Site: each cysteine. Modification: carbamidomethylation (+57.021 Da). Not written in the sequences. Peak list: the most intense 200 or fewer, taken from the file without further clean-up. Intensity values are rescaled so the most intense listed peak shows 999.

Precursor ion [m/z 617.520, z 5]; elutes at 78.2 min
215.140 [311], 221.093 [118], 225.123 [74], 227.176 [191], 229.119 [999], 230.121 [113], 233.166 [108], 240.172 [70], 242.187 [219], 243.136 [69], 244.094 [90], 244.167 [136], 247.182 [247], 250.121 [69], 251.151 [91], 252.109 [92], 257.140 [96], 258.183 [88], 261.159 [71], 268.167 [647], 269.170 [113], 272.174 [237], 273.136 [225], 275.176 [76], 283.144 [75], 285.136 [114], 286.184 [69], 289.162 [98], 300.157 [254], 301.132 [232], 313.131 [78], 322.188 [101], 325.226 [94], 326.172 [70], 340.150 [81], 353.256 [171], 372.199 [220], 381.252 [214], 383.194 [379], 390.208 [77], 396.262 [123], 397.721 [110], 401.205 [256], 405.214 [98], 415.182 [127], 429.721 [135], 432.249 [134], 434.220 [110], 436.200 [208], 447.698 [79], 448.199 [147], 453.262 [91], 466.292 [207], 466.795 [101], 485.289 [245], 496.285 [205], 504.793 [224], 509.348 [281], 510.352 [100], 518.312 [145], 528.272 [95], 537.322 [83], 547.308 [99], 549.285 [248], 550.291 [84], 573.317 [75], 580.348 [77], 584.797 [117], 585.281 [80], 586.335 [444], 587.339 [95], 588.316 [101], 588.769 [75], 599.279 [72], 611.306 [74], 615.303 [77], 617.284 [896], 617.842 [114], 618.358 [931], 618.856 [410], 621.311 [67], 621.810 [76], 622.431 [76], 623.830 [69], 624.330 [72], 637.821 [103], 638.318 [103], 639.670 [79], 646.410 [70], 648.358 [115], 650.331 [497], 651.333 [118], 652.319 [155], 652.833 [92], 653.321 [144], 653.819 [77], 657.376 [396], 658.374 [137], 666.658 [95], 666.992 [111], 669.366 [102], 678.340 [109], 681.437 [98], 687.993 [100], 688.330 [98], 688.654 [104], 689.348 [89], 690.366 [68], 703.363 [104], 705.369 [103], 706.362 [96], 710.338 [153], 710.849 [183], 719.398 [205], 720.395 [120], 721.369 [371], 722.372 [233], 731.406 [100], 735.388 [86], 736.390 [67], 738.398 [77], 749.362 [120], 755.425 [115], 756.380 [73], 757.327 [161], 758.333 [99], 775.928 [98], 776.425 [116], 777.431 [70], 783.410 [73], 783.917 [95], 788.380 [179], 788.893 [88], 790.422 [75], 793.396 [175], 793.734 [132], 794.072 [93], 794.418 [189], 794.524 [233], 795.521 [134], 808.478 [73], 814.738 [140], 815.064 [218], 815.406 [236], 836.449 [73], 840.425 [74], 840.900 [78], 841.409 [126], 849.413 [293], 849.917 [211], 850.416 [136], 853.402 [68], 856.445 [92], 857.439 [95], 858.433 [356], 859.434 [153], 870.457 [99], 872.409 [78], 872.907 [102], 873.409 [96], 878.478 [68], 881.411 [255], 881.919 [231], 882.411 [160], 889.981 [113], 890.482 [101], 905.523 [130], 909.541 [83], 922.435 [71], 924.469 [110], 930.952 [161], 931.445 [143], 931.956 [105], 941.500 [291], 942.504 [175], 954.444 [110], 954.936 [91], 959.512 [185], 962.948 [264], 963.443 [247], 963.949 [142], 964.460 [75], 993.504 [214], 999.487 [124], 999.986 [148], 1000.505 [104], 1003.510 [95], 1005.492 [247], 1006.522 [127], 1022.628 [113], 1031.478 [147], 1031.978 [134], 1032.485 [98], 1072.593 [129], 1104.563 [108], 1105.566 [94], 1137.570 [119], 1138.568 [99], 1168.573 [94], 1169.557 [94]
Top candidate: DIATIKPVAIHYGEGVNHYFHATLM[+15.9949]NR
Confidence: confident, 99%
Theoretical neutral mass: 3082.5447 Da | Matched intensity: 45% | Backbone bonds with an ion: 21 of 26 | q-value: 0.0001 | Source protein: Nitrite oxidoreductase subunit A (narG, Q1PZD8) | Protein positions: 514-540 | Species: Kuenenia stuttgartiensis | Order not shown by the fragments: D1-I2, P7-V8, G13-E14, G15-V16, N26-R27
Assigned peaks: 289.16 -> y2 | 436.20 -> y3 | 549.29 -> y4 | 650.33 -> y5 | 721.37 -> y6 | 858.43 -> y7 | 429.72 -> y7++ | 1005.49 -> y8 | 1168.57 -> y9 | 584.80 -> y9++ | 710.34 -> y11++ | 788.38 -> y13++ | 881.41 -> y15++ | 962.95 -> y16++ | 1031.48 -> y17++ | 687.99 -> y17+++ | 749.36 -> y19+++ | 814.74 -> y21+++ | 857.44 -> y22+++ | 229.12 -> b2 | 300.16 -> b3 | 401.21 -> b4 | 909.54 -> b9 | 1022.63 -> b10 | 580.35 -> b11++ | 889.98 -> b17++ | 372.20 -> y3-CH4SO | 485.29 -> y4-CH4SO | 586.34 -> y5-CH4SO | 657.38 -> y6-CH4SO | 703.36 -> y6-H2O | 840.43 -> y7-H2O | 841.41 -> y7-NH3 | 397.72 -> y7-CH4SO++ | 941.50 -> y8-CH4SO | 678.34 -> y11-CH4SO++ | 756.38 -> y13-CH4SO++ | 849.41 -> y15-CH4SO++ | 872.41 -> y15-H2O++ | 872.91 -> y15-NH3++ | 930.95 -> y16-CH4SO++ | 954.44 -> y16-NH3++ | 383.19 -> b4-H2O | 496.29 -> b5-H2O | 1104.56 -> b20-H2O++ | 244.09 -> int. GEG | 268.17 -> int. PVA | 322.19 -> int. AIH | 325.23 -> int. KPV | 381.25 -> int. PVAI | 396.26 -> int. KPVA | 448.20 -> int. HYF | 518.31 -> int. PVAIH | 230.12 -> b2 isotope | 269.17 -> int. PVA isotope | 550.29 -> y4 isotope | 587.34 -> y5-CH4SO isotope | 651.33 -> y5 isotope | 658.37 -> y6-CH4SO isotope | 688.33 -> y17+++ isotope | 722.37 -> y6 isotope | 849.92 -> y15-CH4SO++ isotope | 850.42 -> y15-CH4SO++ 2nd isotope | 859.43 -> y7 isotope | 873.41 -> y15-NH3++ isotope | 881.92 -> y15++ isotope | 890.48 -> b17++ isotope | 931.45 -> y16-CH4SO++ isotope | 942.50 -> y8-CH4SO isotope | 963.44 -> y16++ isotope | 963.95 -> y16++ 2nd isotope | 1031.98 -> y17++ isotope | 1032.49 -> y17++ 2nd isotope

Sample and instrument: Organisms in this study: Candidatus Kuenenia stuttgartensis and Candidatus Brocadia sapporoensis. Recorded for this sample: material: enrichment culture biomass. Digestion was done with trypsin. Which instrument and fragmentation? Q Exactive and HCD.